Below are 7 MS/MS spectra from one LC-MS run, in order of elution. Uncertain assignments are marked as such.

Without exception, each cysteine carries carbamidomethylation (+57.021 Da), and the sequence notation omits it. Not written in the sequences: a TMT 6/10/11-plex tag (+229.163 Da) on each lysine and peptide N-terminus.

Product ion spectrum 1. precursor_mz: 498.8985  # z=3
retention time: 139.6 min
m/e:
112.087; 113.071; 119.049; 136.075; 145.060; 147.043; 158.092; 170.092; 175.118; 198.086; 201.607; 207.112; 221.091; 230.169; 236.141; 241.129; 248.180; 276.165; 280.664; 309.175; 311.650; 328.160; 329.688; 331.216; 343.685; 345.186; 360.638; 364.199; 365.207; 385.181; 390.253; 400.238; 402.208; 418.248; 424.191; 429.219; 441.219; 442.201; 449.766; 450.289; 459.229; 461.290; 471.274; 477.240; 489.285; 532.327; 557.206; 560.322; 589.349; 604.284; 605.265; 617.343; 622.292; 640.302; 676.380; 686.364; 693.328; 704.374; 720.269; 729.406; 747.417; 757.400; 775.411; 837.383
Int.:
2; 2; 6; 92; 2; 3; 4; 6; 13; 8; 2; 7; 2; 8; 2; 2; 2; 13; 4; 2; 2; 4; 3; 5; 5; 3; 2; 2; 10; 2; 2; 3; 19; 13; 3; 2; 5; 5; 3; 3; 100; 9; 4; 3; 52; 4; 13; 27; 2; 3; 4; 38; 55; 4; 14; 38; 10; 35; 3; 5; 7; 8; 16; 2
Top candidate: TSAAGSAYGGS[Phospho]TR
ID confidence: probable, 95%
Assignments:
| m/z | ion |
|---|---|
| 175.118 | y1 |
| 276.165 | y2 |
| 557.206 | y5 |
| 720.269 | y6 |
| 360.638 | y6++ |
| 331.216 | b1 |
| 418.248 | b2 |
| 489.285 | b3 |
| 560.322 | b4 |
| 617.343 | b5 |
| 704.374 | b6 |
| 775.411 | b7 |
| 158.092 | y1-NH3 |
| 345.186 | y3-H3PO4 |
| 402.208 | y4-H3PO4 |
| 201.607 | y4-H3PO4++ |
| 459.229 | y5-H3PO4 |
| 622.292 | y6-H3PO4 |
| 311.650 | y6-H3PO4++ |
| 693.328 | y7-H3PO4 |
| 837.383 | y9-H3PO4 |
| 400.238 | b2-H2O |
| 471.274 | b3-H2O |
| 686.364 | b6-H2O |
| 757.400 | b7-H2O |
| 390.253 | a2 |
| 461.290 | a3 |
| 532.327 | a4 |
| 589.349 | a5 |
| 676.380 | a6 |
| 747.417 | a7 |
| 145.060 | int GS |
| 221.091 | int YG |
| 112.087 | Imm-R-NH3 |
| 136.075 | Imm-Y |
| 230.169 | intact tag |

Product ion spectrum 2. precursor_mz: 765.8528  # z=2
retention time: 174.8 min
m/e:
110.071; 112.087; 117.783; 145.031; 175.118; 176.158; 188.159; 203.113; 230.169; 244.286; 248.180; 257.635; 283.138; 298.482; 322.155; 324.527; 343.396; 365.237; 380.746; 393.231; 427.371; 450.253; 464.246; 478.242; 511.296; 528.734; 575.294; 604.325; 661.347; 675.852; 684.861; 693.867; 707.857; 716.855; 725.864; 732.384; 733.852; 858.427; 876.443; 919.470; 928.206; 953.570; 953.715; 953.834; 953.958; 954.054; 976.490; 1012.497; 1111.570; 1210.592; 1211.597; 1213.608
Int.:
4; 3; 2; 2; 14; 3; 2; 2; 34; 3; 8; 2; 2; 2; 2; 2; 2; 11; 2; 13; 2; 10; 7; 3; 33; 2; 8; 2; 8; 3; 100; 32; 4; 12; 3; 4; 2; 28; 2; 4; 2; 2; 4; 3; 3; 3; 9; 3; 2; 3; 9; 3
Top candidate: YGPGGAGS[Phospho]PGVM[Oxidation]R
ID confidence: confident, 99%
Assignments:
| m/z | ion |
|---|---|
| 175.118 | y1 |
| 322.155 | y2 |
| 478.242 | y4 |
| 575.294 | y5 |
| 393.231 | b1 |
| 450.253 | b2 |
| 604.325 | b4 |
| 661.347 | b5 |
| 732.384 | b6 |
| 511.296 | y5-CH4SO |
| 858.427 | b8-H3PO4 |
| 1012.497 | b10-H3PO4 |
| 1111.570 | b11-H3PO4 |
| 365.237 | a1 |
| 716.855 | precursor-H3PO4++ |
| 733.852 | precursor-CH4SO++ |
| 283.138 | int PGGA |
| 112.087 | Imm-R-NH3 |
| 230.169 | intact tag |

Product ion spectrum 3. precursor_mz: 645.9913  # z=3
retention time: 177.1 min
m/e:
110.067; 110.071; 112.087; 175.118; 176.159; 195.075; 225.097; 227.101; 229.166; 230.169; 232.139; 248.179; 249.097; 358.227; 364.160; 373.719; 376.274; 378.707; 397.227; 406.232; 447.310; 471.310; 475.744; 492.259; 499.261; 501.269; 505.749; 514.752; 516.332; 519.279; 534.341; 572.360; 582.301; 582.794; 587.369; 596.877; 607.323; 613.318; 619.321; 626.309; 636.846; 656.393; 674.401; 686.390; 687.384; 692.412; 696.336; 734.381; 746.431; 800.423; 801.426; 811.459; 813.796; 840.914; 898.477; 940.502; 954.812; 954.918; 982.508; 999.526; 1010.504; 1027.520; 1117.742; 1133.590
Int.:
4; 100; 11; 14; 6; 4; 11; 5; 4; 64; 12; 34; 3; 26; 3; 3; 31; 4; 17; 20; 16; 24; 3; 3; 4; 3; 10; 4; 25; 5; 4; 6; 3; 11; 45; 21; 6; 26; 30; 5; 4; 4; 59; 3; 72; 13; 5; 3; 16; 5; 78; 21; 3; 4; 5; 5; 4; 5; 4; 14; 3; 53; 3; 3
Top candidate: QLTDNPEHSAS[Phospho]AK
ID confidence: confident, 98%
Assignments:
| m/z | ion |
|---|---|
| 376.274 | y1 |
| 447.310 | y2 |
| 358.227 | b1 |
| 471.310 | b2 |
| 572.360 | b3 |
| 687.384 | b4 |
| 801.426 | b5 |
| 898.477 | b6 |
| 1027.520 | b7 |
| 582.794 | b8++ |
| 626.309 | b9++ |
| 516.332 | y3-H3PO4 |
| 587.369 | y4-H3PO4 |
| 674.401 | y5-H3PO4 |
| 811.459 | y6-H3PO4 |
| 406.232 | y6-H3PO4++ |
| 940.502 | y7-H3PO4 |
| 519.279 | y8-H3PO4++ |
| 696.336 | b11-H3PO4++ |
| 999.526 | a7 |
| 225.097 | int HS |
| 227.101 | int PE |
| 364.160 | int PEH |
| 110.071 | Imm-H |
| 230.169 | intact tag |

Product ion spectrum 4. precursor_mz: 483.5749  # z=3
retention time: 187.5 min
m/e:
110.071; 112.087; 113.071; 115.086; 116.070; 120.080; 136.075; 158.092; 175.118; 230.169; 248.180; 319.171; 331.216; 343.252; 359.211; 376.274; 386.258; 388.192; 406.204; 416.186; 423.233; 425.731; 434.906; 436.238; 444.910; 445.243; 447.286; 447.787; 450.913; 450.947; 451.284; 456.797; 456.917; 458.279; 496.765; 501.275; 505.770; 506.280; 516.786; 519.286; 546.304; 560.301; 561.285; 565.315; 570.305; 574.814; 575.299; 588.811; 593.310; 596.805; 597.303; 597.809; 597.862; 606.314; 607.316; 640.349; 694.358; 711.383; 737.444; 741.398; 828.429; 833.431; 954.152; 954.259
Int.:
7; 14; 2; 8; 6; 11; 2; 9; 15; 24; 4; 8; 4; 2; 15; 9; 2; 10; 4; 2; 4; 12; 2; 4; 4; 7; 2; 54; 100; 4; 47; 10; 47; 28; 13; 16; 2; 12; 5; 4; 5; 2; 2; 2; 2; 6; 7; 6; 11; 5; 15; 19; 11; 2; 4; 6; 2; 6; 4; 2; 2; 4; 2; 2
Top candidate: EFSTRLS[Phospho]SGR
ID confidence: probable, 95%
Assignments:
| m/z | ion |
|---|---|
| 175.118 | y1 |
| 319.171 | y3 |
| 359.211 | b1 |
| 506.280 | b2 |
| 593.310 | b3 |
| 694.358 | b4 |
| 425.731 | b5++ |
| 158.092 | y1-NH3 |
| 388.192 | y4-H3PO4 |
| 501.275 | y5-H3PO4 |
| 423.233 | y8-H3PO4++ |
| 496.765 | y9-H3PO4++ |
| 575.299 | b3-H2O |
| 833.431 | b5-NH3 |
| 516.786 | b7-H3PO4++ |
| 560.301 | b8-H3PO4++ |
| 588.811 | b9-H3PO4++ |
| 331.216 | a1 |
| 565.315 | a3 |
| 450.913 | precursor-H3PO4+++ |
| 112.087 | Imm-R-NH3 |
| 120.080 | Imm-F |
| 230.169 | intact tag |

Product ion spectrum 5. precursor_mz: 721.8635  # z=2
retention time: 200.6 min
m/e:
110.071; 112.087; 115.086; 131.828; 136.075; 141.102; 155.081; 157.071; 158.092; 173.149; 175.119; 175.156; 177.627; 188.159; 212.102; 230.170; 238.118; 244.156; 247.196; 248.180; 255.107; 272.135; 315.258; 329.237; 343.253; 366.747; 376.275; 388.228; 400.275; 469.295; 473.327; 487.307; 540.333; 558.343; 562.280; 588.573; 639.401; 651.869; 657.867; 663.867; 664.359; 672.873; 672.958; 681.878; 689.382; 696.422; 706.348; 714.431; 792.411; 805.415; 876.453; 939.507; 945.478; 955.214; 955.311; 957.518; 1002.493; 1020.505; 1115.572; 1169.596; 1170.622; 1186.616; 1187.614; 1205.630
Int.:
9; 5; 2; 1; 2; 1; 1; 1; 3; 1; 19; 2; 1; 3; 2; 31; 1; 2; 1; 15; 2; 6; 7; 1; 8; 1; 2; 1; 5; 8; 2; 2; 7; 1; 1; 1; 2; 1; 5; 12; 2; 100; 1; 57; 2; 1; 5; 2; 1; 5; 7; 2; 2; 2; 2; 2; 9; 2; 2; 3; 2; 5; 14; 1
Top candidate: LGS[Phospho]AVGSSSVNR
ID confidence: confident, 99%
Assignments:
| m/z | ion |
|---|---|
| 175.119 | y1 |
| 388.228 | y3 |
| 706.348 | y7 |
| 805.415 | y8 |
| 876.453 | y9 |
| 343.253 | b1 |
| 400.275 | b2 |
| 158.092 | y1-NH3 |
| 272.135 | y2-NH3 |
| 945.478 | y10-H3PO4 |
| 1002.493 | y11-H3PO4 |
| 469.295 | b3-H3PO4 |
| 540.333 | b4-H3PO4 |
| 639.401 | b5-H3PO4 |
| 696.422 | b6-H3PO4 |
| 957.518 | b9-H3PO4 |
| 1170.622 | b11-H3PO4 |
| 315.258 | a1 |
| 672.873 | precursor-H3PO4++ |
| 112.087 | Imm-R-NH3 |
| 230.170 | intact tag |

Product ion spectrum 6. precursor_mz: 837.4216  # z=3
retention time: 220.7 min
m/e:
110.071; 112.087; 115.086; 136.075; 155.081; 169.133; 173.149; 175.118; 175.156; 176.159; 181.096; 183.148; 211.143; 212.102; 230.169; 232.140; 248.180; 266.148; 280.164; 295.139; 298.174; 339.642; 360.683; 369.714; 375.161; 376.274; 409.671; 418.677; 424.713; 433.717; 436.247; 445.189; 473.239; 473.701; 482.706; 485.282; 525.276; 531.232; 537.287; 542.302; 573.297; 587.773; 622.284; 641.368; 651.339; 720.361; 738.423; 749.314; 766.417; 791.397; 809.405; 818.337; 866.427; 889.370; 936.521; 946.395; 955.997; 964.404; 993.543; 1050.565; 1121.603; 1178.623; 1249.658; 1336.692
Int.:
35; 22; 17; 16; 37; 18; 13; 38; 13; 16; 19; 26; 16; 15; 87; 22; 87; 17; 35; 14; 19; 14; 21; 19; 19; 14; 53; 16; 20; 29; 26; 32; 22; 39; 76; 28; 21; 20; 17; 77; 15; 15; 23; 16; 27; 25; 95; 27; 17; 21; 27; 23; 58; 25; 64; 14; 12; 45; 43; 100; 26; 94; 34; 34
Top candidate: SHS[Phospho]GASAGPLSAGAGGPTPVGPGVGR
ID confidence: possible, 55%
Other possibilities: S[Phospho]HSGASAGPLSAGAGGPTPVGPGVGR (unlikely, 35%)
Same sequence; the site is what is uncertain.
Assignments, assuming the first:
| m/z | ion |
|---|---|
| 175.118 | y1 |
| 232.140 | y2 |
| 485.282 | y5 |
| 542.302 | y6 |
| 641.368 | y7 |
| 738.423 | y8 |
| 369.714 | y8++ |
| 936.521 | y10 |
| 993.543 | y11 |
| 1050.565 | y12 |
| 1121.603 | y13 |
| 1178.623 | y14 |
| 1249.658 | y15 |
| 1336.692 | y16 |
| 339.642 | b4++ |
| 749.314 | b5 |
| 375.161 | b5++ |
| 418.677 | b6++ |
| 964.404 | b8 |
| 482.706 | b8++ |
| 531.232 | b9++ |
| 587.773 | b10++ |
| 525.276 | y6-NH3 |
| 436.247 | b2-H2O |
| 651.339 | b5-H3PO4 |
| 818.337 | b6-H2O |
| 409.671 | b6-H2O++ |
| 809.405 | b7-H3PO4 |
| 889.370 | b7-H2O |
| 445.189 | b7-H2O++ |
| 866.427 | b8-H3PO4 |
| 946.395 | b8-H2O |
| 433.717 | b8-H3PO4++ |
| 473.701 | b8-H2O++ |
| 622.284 | b11-H2O++ |
| 155.081 | int GP |
| 183.148 | int PL-CO |
| 211.143 | int PL |
| 212.102 | int GGP |
| 280.164 | int PLS-H2O |
| 298.174 | int PLS |
| 110.071 | Imm-H |
| 112.087 | Imm-R-NH3 |
| 230.169 | intact tag |

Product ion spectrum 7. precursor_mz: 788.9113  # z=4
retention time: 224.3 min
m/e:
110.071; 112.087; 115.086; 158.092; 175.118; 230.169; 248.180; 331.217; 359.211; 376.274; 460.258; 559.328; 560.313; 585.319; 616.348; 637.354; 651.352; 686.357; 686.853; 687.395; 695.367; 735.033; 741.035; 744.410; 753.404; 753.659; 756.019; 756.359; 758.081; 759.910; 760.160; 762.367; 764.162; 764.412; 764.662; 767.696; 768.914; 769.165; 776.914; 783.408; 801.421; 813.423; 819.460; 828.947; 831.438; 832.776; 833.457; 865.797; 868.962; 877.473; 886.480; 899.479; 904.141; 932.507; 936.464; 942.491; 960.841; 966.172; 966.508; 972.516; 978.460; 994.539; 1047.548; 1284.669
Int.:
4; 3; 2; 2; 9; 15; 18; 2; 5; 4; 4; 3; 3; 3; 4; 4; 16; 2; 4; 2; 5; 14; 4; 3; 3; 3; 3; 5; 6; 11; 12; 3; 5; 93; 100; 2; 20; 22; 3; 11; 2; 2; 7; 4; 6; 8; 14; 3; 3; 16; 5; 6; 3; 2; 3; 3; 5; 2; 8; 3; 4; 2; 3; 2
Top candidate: ETVGAGSISGGRPPGLPPAGQRPGS[Phospho]TNLGR
ID confidence: probable, 95%
Other possibilities: ETVGAGSISGGRPPGLPPAGQRPGST[Phospho]NLGR (unlikely, 5%)
Same sequence; the site is what is uncertain.
Assignments, assuming the first:
| m/z | ion |
|---|---|
| 175.118 | y1 |
| 560.313 | y5 |
| 359.211 | b1 |
| 460.258 | b2 |
| 559.328 | b3 |
| 616.348 | b4 |
| 744.410 | b6 |
| 831.438 | b7 |
| 651.352 | b12++ |
| 776.914 | b15++ |
| 833.457 | b16++ |
| 994.539 | b20++ |
| 758.081 | b22+++ |
| 158.092 | y1-NH3 |
| 686.357 | y7-H3PO4 |
| 783.408 | y8-H3PO4 |
| 695.367 | y14-H3PO4++ |
| 828.947 | y17-H3PO4++ |
| 877.473 | y18-H3PO4++ |
| 813.423 | b7-H2O |
| 1284.669 | b12-NH3 |
| 331.217 | a1 |
| 764.412 | precursor-H3PO4++++ |
| 112.087 | Imm-R-NH3 |
| 230.169 | intact tag |
| 764.662 | precursor-H3PO4++++ iso1 |

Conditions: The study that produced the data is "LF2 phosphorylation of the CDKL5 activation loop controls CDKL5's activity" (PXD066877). This one is from Chlamydomonas reinhardtii. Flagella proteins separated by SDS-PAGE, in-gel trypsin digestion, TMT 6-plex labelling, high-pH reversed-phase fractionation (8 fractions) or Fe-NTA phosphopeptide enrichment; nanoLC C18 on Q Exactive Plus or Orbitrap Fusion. The digesting enzyme was trypsin. Fragmentation was carried out by HCD.